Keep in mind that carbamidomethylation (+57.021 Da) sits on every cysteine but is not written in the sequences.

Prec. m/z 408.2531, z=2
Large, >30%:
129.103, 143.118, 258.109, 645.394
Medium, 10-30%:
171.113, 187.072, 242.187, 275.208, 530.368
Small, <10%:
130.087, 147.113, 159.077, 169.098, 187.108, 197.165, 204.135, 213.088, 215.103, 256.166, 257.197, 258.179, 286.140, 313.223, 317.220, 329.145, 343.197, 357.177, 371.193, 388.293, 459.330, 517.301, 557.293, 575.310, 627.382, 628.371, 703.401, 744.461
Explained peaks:
ion	m/z
a2	143.118
y6	645.394
int(DAA)	258.109
y1-H2O	129.103
y2	275.208
b2	171.113
y5	530.368
int(DA)	187.072
int(LK)	242.187
b3	286.140
int(DAAL)	371.193
y1	147.113
y3	388.293
y4	459.330
int(DA-CO)	159.077
y2-H2O	257.197
y1-NH3	130.087
int(VD)	215.103
y7	744.461
b4	357.177
y6-H2O	627.382
y6-NH3	628.371
int(VD-CO)	187.108
int(AAL)	256.166
y2-NH3	258.179
int(ALK)	313.223
Interpretation: AVDAALKK
P(correct): 0.99
Modifications: none; Chemical formula: C36H66N10O11; Monoisotopic mass: 814.4913 Da; Error: +0.5 ppm; Explained intensity: 95%; Bond coverage: 7 of 7; Protein's organism: Homo sapiens; Precursor neutral mass: 814.492 Da

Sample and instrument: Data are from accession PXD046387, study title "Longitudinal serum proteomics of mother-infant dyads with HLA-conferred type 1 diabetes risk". Biological source: Homo sapiens. The sample: material: serum; clinical group: HLA-conferred type 1 diabetes risk; time: time of delivery. Protein digestion was performed with trypsin. The measurements used Q Exactive HF as the mass spectrometer and HCD for fragmentation.